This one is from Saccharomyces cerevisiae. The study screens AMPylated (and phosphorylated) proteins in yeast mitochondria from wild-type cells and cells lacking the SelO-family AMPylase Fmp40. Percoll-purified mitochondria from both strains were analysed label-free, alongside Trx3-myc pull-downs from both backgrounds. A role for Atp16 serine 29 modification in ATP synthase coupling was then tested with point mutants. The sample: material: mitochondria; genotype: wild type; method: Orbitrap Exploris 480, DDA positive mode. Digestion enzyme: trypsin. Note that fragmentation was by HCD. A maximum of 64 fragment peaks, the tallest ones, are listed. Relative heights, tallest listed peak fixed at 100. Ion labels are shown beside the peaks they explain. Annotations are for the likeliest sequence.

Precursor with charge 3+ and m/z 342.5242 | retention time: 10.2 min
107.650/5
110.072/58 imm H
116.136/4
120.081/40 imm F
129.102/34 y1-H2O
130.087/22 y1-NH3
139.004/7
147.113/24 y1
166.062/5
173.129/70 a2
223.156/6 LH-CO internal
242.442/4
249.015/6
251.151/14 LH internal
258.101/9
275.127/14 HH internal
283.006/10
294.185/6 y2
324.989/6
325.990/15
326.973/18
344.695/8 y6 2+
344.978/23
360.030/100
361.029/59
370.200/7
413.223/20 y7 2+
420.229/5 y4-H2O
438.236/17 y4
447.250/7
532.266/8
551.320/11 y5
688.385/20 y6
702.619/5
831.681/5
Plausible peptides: {"SLHHLGSFK": "very strong"}
Molecular formula: C47H72N14O12; Precursor error: +5.2 ppm; Matched intensity: 55%; From protein: Small ribosomal subunit protein mS29 (RSM23, Q01163); Order taken from the database: S1-L2, G6-S7